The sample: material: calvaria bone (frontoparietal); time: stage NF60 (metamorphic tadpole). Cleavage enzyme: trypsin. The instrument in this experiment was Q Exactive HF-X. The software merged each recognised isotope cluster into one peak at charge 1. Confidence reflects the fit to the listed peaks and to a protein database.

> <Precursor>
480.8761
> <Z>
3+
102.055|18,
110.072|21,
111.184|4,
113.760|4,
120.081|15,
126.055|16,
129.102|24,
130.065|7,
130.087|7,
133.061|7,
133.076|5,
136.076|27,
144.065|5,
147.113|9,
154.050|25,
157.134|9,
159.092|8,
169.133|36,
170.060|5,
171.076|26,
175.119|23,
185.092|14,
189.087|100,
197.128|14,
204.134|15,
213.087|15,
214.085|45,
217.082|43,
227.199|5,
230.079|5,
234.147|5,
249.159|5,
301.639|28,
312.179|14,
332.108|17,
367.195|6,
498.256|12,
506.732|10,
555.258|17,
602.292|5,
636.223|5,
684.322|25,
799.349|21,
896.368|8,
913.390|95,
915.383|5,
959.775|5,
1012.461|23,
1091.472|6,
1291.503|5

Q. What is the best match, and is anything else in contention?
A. SEDPVNDGEWHR (very strong)

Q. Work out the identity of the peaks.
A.
ion	m/z
E immonium	102.06
H immonium	110.07
W immonium	159.09
internal PV-CO	169.13
y1	175.12
internal DP-CO	185.09
a2	189.09
internal PV	197.13
internal DP	213.09
b2	217.08
internal ND	230.08
y2	312.18
b3	332.11
y3	498.26
y8++	506.73
y9++	555.26
y5	684.32
y6	799.35
y7-NH3	896.37
y7	913.39
y8	1012.46

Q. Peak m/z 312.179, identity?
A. The annotation at m/z 312.179 is y2, which stands for the last 2 residues (HR), charge 1+.